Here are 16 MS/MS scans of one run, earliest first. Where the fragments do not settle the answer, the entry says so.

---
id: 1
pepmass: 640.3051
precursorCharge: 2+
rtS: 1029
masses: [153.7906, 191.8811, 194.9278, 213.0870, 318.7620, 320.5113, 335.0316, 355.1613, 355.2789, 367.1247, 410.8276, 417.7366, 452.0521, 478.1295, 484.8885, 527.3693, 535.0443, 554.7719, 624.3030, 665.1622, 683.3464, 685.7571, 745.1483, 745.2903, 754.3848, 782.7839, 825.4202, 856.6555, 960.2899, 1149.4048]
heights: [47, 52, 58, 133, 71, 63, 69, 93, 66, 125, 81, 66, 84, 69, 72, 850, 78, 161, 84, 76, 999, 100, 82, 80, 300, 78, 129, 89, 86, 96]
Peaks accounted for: 683.3464: y6, 754.3848: y7, 554.7719: y11^2, 825.4202: y8, 367.1247: b4-NH3, 355.1613: internal PDAA
Proposed sequence: GNPDAAAPQGPER (probable)
Elemental formula: C52H82N18O20; Backbone bonds with an ion: 4 of 12; Protein: CruO (cruO, G5CKL5); Protein positions: 363-375; Taxon: Candidatus Thiodictyon; Measured neutral mass: 1278.596 Da

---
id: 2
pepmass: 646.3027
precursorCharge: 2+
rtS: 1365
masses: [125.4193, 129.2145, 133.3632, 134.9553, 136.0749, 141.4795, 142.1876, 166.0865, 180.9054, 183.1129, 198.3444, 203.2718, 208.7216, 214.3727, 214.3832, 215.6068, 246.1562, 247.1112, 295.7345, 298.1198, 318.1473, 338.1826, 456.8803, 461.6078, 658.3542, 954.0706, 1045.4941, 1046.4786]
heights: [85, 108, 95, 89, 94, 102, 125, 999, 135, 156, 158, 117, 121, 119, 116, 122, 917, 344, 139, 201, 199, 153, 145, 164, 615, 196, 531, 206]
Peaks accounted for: 246.1562: y2, 658.3542: y6, 1045.4941: y10, 247.1112: b2, 318.1473: b3, 183.1129: b2-CH4SO
Proposed sequence: VM[+15.9949]ANSDTPVDAR (probable)
Elemental formula: C51H86N16O21S; Backbone bonds with an ion: 4 of 11; Protein: Pyruvate, phosphate dikinase (THSYN_04510, A0A2K8U4G1); Protein positions: 541-552; Taxon: Candidatus Thiodictyon; Measured neutral mass: 1290.591 Da

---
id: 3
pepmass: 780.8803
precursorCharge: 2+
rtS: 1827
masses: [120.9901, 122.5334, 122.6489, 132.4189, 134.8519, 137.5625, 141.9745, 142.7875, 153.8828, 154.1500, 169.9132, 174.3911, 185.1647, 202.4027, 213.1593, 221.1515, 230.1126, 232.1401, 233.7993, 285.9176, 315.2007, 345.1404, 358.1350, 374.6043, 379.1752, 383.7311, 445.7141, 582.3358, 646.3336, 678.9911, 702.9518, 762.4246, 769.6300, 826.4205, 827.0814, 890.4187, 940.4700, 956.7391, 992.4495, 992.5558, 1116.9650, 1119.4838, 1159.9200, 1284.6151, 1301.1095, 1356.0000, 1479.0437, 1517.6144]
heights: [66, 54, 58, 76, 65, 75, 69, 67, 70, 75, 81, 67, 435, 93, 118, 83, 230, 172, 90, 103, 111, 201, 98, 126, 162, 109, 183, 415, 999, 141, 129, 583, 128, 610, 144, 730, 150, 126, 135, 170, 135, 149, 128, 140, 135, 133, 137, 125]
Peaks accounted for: 646.3336: y6, 890.4187: y8, 826.4205: y8-CH4SO, 185.1647: a2, 582.3358: y6-CH4SO, 345.1404: internal TQD, 445.7141: y8^2, 232.1401: y2, 379.1752: y3, 940.4700: y9-CH4SO, 1119.4838: y10, 213.1593: b2, 358.1350: internal QDN
Proposed sequence: VLTQDNPM[+15.9949]PAVM[+15.9949]GR (probable)
Elemental formula: C64H109N19O22S2; Backbone bonds with an ion: 6 of 13; Protein: Glutamate synthase (THSYN_07090, A0A2K8U5A5); Protein positions: 64-77; Taxon: Candidatus Thiodictyon; Measured neutral mass: 1559.746 Da

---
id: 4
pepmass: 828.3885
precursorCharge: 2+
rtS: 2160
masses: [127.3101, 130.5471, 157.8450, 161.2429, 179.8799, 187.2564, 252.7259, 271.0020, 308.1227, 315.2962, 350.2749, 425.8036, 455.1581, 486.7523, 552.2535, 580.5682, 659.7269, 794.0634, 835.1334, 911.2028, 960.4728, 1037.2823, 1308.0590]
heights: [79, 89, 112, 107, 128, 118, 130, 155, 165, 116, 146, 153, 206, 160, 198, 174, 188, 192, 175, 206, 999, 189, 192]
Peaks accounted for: 960.4728: y10, 455.1581: b4, 308.1227: b3
Proposed sequence: SYGM[+15.9949]IQPGASDTSAVR (uncertain)
Measured neutral mass: 1654.762 Da

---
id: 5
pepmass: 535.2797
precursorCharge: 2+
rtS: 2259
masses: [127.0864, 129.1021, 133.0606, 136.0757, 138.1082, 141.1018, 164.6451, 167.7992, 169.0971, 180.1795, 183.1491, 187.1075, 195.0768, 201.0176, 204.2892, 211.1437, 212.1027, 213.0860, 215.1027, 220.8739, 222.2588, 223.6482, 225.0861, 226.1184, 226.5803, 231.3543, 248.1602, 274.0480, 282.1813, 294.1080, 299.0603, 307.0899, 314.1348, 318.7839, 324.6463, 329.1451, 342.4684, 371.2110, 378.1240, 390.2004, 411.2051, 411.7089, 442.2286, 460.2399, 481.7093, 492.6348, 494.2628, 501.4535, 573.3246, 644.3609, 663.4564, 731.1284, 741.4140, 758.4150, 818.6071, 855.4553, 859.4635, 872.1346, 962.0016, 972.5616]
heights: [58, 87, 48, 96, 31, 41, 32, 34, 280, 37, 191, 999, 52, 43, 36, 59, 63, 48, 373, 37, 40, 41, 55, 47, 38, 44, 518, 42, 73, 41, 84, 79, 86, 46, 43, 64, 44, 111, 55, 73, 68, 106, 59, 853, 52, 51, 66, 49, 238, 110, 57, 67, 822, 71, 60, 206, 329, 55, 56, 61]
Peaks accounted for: 187.1075: a2, 460.2399: y4, 741.4140: y7, 248.1602: y2, 215.1027: b2, 169.0971: internal PA, 573.3246: y5, 855.4553: y8, 183.1491: internal LP-CO, 371.2110: y7^2, 644.3609: y6, 129.1021: y1-H2O, 314.1348: internal PDT, 282.1813: internal PAL, 494.2628: internal PALPD, 329.1451: b3, 212.1027: internal NP, 211.1437: internal LP, 442.2286: y4-H2O, 213.0860: internal PD, 141.1018: internal PA-CO
Proposed sequence: DVNPALPDTK (secure)
Elemental formula: C46H76N12O17; Backbone bonds with an ion: 6 of 9; Protein: Phosphate ABC transporter substrate-binding protein (THSYN_05760, A0A2K8U645); Protein positions: 155-164; Taxon: Candidatus Thiodictyon; Measured neutral mass: 1068.545 Da

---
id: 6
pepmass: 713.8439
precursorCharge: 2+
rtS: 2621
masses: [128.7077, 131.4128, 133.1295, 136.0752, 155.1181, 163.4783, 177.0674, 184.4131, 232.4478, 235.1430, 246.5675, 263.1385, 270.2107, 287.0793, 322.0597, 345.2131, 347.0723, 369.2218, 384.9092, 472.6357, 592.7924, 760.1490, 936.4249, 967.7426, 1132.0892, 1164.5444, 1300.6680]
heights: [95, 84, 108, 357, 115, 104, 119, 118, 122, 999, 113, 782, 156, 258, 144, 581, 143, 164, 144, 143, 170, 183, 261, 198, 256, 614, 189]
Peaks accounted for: 235.1430: a2, 263.1385: b2, 1164.5444: y10, 345.2131: y3, 136.0752: imm(Y), 936.4249: y8
Proposed sequence: VYVESYEPDPTK (probable)
Elemental formula: C65H95N13O23; Backbone bonds with an ion: 3 of 11; Protein: phosphoglucomutase (alpha-D-glucose-1,6-bisphosphate-dependent) (THSYN_06570, A0A2K8U4Y8); Protein positions: 498-509; Taxon: Candidatus Thiodictyon; Measured neutral mass: 1425.673 Da

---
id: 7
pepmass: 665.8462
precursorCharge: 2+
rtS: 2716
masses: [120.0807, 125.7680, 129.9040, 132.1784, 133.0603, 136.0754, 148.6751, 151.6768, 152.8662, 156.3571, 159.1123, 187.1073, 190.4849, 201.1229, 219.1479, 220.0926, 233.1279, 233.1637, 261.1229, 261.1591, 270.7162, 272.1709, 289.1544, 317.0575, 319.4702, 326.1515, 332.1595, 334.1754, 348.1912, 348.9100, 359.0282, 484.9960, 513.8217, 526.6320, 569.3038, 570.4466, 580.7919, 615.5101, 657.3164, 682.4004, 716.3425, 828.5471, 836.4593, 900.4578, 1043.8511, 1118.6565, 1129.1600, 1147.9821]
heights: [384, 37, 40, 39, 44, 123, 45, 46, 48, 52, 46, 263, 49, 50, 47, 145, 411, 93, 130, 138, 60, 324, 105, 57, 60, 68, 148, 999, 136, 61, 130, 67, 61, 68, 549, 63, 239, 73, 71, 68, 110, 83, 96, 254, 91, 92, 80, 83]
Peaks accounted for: 569.3038: y5, 272.1709: y2, 900.4578: y8, 580.7919: y10^2, 332.1595: internal APY, 348.1912: internal YAL, 136.0754: imm(Y), 716.3425: y6, 836.4593: y8-CH4SO
Proposed sequence: VAPYALM[+15.9949]PAEPR (probable)
Elemental formula: C60H95N15O17S; Backbone bonds with an ion: 5 of 11; Protein: Uncharacterized protein (THSYN_31060, A0A2K8UIL8); Protein positions: 64-75; Taxon: Candidatus Thiodictyon; Measured neutral mass: 1329.678 Da

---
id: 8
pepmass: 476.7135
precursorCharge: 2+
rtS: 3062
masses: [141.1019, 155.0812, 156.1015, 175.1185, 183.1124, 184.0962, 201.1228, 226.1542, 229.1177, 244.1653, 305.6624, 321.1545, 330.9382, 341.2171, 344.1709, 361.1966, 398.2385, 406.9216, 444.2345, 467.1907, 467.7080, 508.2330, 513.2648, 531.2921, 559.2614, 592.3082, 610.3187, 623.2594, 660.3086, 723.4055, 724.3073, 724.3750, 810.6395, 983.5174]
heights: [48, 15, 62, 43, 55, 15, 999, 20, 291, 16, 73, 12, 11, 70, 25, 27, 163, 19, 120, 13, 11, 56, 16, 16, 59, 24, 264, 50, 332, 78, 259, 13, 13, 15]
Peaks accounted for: 201.1228: a2, 660.3086: y5-CH4SO, 229.1177: b2, 724.3073: y5, 444.2345: y3-CH4SO, 559.2614: y4-CH4SO, 508.2330: y3, 623.2594: y4, 175.1185: y1, 361.1966: y2, 344.1709: y2-NH3, 467.7080: prec-H2O^2
Proposed sequence: DITDM[+15.9949]WR (secure)
Elemental formula: C40H61N11O14S; Backbone bonds with an ion: 5 of 6; Protein: Ribulose bisphosphate carboxylase (cbbM, H9ZYN0); Protein positions: 144-150; Taxon: Candidatus Thiodictyon; Measured neutral mass: 951.412 Da
Probably co-isolated: DLLPDGPPK (2+), giving 244.1653: y2, 341.2171: y3, 398.2385: y4, 513.2648: y5, 610.3187: y6, 723.4055: y7

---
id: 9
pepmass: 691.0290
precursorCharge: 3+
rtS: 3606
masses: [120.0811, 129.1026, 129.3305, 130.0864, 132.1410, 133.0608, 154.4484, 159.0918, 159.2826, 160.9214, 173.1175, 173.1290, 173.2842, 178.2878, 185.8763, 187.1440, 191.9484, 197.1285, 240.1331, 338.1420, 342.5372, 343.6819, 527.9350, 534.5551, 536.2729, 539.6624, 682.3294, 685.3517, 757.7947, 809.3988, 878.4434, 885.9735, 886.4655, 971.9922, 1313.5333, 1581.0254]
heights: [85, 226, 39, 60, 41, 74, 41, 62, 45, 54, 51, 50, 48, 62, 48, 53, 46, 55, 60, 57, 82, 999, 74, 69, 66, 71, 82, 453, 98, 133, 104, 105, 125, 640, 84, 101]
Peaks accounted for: 343.6819: y5^2, 971.9922: y17^2, 685.3517: prec-NH3^3, 885.9735: y15^2
Proposed sequence: KGDELETVVLSVDPERER (uncertain)
Measured neutral mass: 2070.065 Da

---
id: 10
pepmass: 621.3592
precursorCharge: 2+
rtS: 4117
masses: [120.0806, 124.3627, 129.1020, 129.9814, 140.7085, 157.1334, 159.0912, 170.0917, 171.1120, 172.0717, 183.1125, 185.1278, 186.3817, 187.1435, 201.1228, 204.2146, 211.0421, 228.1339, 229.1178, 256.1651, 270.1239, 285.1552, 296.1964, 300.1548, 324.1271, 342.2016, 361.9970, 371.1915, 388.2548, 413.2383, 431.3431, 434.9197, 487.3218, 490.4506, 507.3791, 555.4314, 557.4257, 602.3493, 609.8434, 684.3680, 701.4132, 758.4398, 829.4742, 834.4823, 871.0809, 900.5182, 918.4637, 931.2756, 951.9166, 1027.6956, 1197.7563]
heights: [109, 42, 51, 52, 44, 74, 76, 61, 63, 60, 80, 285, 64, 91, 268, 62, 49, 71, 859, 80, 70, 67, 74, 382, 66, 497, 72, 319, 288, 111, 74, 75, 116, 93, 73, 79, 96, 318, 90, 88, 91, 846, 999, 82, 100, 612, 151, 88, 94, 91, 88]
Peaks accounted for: 829.4742: y8, 229.1178: b2, 758.4398: y7, 900.5182: y9, 342.2016: b3, 300.1548: internal DLA, 371.1915: internal DLAA, 602.3493: y5, 388.2548: y3, 185.1278: internal LA, 201.1228: a2, 487.3218: y4, 413.2383: b4, 701.4132: y6, 256.1651: internal LAA, 157.1334: internal LA-CO, 228.1339: internal VQ, 129.1020: y1-H2O
Proposed sequence: LDLAAGVDVQIK (secure)
Elemental formula: C55H96N14O18; Backbone bonds with an ion: 8 of 11; Protein: Small ribosomal subunit protein uS10 (rpsJ, A0A2K8UDL8); Protein positions: 90-101; Taxon: Candidatus Thiodictyon; Measured neutral mass: 1240.704 Da

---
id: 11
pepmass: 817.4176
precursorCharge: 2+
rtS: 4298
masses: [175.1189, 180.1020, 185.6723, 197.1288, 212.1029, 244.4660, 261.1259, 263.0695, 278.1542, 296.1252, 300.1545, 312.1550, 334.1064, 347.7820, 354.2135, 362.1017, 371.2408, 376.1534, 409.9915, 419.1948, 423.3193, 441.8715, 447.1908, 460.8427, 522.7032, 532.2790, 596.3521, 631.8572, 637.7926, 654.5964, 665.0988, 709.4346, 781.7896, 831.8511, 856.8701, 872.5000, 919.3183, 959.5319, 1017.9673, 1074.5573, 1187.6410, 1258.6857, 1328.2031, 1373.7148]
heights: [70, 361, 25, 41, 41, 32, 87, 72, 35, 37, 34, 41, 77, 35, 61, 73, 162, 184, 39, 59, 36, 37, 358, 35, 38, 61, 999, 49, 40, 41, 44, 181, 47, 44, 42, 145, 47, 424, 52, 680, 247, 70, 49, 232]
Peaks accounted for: 596.3521: y5, 1074.5573: y9, 959.5319: y8, 447.1908: b4, 1187.6410: y10, 1373.7148: y12, 376.1534: b3, 709.4346: y6, 371.2408: y3, 872.5000: y7, 261.1259: b2, 334.1064: internal M[+15.9949]DA, 263.0695: internal M[+15.9949]D, 1258.6857: y11, 175.1189: y1, 354.2135: y3-NH3, 419.1948: a4, 197.1288: b2-CH4SO, 312.1550: b3-CH4SO, 300.1545: internal DAI
Proposed sequence: LM[+15.9949]DAIDSYIPQPVR (secure)
Elemental formula: C72H116N18O23S; Backbone bonds with an ion: 10 of 13; Protein: Elongation factor Tu (tuf, A0A2K8UDK2); Protein positions: 194-207; Taxon: Candidatus Thiodictyon; Measured neutral mass: 1632.821 Da

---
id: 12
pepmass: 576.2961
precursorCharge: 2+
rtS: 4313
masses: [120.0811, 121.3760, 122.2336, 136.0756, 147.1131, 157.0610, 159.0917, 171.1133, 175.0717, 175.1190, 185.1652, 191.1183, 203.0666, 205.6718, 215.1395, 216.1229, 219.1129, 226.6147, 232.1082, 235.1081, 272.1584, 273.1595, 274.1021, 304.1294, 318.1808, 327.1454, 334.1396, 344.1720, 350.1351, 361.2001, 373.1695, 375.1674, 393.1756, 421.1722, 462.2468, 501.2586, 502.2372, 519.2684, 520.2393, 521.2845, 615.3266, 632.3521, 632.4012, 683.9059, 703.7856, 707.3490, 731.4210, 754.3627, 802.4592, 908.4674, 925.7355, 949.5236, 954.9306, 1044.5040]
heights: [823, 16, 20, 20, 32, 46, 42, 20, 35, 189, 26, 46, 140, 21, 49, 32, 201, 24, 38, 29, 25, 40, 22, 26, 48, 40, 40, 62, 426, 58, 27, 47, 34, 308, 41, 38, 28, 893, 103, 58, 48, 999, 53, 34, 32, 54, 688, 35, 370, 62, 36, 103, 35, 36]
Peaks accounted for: 632.3521: y5, 519.2684: y4, 120.0811: imm(F), 731.4210: y6, 350.1351: b3, 802.4592: y7, 421.1722: b4, 219.1129: internal FA, 175.1190: y1, 203.0666: b2, 949.5236: y8, 520.2393: b5, 344.1720: y2-NH3, 361.2001: y2, 615.3266: y5-NH3, 318.1808: internal FAV, 191.1183: internal FA-CO, 159.0917: imm(W), 462.2468: y3, 334.1396: internal DFA, 501.2586: y4-H2O, 175.0717: a2, 393.1756: a4, 272.1584: internal LGT, 171.1133: internal AV
Proposed sequence: SDFAVLGTWR (secure)
Elemental formula: C53H78N14O15; Backbone bonds with an ion: 8 of 9; Protein: Dissimilatory-type sulfite reductase subunit alpha (THSYN_22545, A0A2K8UCY6); Protein positions: 225-234; Taxon: Candidatus Thiodictyon; Measured neutral mass: 1150.578 Da

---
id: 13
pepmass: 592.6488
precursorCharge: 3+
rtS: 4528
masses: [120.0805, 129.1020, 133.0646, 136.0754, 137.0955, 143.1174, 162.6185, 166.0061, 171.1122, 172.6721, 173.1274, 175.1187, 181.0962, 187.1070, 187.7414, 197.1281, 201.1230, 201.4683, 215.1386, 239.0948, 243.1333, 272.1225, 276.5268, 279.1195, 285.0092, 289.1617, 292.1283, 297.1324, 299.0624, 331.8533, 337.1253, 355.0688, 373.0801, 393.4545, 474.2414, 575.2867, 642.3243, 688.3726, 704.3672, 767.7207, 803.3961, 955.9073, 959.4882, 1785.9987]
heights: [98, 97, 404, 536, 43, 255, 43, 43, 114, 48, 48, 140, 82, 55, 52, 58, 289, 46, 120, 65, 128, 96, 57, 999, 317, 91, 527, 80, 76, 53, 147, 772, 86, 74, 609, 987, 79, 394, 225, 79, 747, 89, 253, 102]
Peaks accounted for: 575.2867: y5, 803.3961: y7, 474.2414: y4, 136.0754: imm(Y), 292.1283: internal YQ, 688.3726: y6, 143.1174: a2, 959.4882: y9, 704.3672: b6, 175.1187: y1, 243.1333: internal IE, 215.1386: internal IT, 171.1122: b2, 272.1225: internal GVD, 289.1617: y2, 197.1281: internal IT-H2O
Proposed sequence: AVYQIEIGVDITNANR (secure)
Elemental formula: C77H126N22O26; Backbone bonds with an ion: 9 of 15; Protein: Porin domain-containing protein (THSYN_28225, A0A2K8UHC5); Protein positions: 250-265; Taxon: Candidatus Thiodictyon; Measured neutral mass: 1774.925 Da

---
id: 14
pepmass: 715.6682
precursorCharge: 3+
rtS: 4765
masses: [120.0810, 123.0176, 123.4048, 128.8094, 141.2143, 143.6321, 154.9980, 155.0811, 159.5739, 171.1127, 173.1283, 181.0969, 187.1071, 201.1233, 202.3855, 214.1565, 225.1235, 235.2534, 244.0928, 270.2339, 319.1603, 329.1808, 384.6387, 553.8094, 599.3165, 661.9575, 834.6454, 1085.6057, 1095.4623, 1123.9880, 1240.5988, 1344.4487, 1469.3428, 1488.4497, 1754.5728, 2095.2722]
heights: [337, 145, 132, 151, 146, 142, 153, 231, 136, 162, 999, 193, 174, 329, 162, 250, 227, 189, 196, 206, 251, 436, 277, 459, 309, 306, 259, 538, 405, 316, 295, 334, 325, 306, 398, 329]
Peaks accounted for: 173.1283: a2, 329.1808: b3, 1095.4623: y10, 120.0810: imm(F), 201.1233: b2, 319.1603: y3, 187.1071: y2-NH3
Proposed sequence: SIQLGFSSVMM[+15.9949]DGSLQEDGK (uncertain)
Measured neutral mass: 2143.983 Da

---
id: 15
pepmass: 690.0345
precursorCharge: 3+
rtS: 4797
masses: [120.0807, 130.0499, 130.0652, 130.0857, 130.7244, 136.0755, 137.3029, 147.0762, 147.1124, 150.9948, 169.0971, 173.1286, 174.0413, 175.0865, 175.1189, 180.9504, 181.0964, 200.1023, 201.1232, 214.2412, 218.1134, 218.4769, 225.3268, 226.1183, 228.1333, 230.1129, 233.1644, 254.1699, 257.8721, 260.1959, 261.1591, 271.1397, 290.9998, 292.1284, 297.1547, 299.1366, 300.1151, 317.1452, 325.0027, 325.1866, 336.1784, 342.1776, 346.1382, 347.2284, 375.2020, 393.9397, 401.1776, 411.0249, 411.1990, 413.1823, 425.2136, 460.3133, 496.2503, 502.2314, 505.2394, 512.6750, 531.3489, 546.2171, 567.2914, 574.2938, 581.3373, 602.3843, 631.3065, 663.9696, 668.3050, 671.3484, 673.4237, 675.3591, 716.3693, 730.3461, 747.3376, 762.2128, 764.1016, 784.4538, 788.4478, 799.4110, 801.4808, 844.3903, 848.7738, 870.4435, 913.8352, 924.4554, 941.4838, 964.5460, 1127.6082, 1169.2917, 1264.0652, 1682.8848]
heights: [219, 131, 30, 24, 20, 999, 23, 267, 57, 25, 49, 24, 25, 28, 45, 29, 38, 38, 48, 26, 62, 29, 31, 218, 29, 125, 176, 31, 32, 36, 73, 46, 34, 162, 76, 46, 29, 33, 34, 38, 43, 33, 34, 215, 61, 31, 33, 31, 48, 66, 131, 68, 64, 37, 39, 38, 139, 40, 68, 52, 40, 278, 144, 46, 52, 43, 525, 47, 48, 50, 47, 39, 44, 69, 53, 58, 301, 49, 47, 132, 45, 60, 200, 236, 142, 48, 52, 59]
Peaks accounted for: 136.0755: imm(Y), 673.4237: y7, 801.4808: y8, 602.3843: y6, 964.5460: y9, 120.0807: imm(F), 226.1183: internal PQ, 347.2284: y3, 941.4838: b9, 233.1644: a2, 292.1284: internal YQ, 1127.6082: y10, 531.3489: y5, 870.4435: b8, 425.2136: internal PQAQ, 297.1547: internal PQA, 261.1591: b2, 784.4538: y8-NH3, 567.2914: internal PQAQAA, 460.3133: y4, 496.2503: internal PQAQA, 375.2020: b3, 924.4554: b9-NH3, 799.4110: b7, 147.1124: y1, 201.1232: internal IS, 411.1990: internal NPQA, 271.1397: internal AQA, 671.3484: b6, 200.1023: internal QA, 325.1866: internal LNP, 260.1959: y2, 342.1776: internal AQAA, 228.1333: internal LN, 130.0857: y1-NH3, 173.1286: internal IS-CO
Proposed sequence: FLNPQAQAAYYQAAAISLK (secure)
Elemental formula: C96H146N24O27; Backbone bonds with an ion: 15 of 18; Protein: Porin domain-containing protein (THSYN_28225, A0A2K8UHC5); Protein positions: 47-65; Taxon: Candidatus Thiodictyon; Measured neutral mass: 2067.082 Da

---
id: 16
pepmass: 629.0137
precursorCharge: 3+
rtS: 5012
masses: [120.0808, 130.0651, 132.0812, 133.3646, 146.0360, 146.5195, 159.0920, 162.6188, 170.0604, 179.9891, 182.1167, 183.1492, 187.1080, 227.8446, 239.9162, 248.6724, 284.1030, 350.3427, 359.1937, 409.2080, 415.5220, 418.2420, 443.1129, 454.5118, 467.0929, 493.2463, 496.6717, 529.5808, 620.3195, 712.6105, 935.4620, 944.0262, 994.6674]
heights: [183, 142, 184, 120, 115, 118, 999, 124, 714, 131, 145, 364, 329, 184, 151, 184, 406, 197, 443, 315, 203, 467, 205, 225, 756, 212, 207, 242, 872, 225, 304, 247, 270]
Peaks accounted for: 620.3195: y6, 418.2420: y4, 187.1080: b2, 935.4620: y9
Proposed sequence: VSAIQAGLPIESVAMGVSR (uncertain)
Measured neutral mass: 1884.019 Da

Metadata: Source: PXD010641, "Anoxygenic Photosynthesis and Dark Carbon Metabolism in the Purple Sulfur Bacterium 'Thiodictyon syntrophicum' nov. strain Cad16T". Source organism: Candidatus Thiodictyon syntrophicum str. Cad16. Cell pellets lysed in sodium deoxycholate, sonicated, digested with iST kit; nanoLC C18 column, Q Exactive DDA, label-free quantification with MaxQuant. Recorded for this sample: strain: Cad16T; genome: GCA_002813775.1; material: cells from in situ dialysis bag culture; medium: autotrophic Pfennig's medium II; setting: Lake Cadagno chemocline, in situ. The digestion used trypsin. The measurements used Q Exactive as the mass spectrometer and HCD for fragmentation.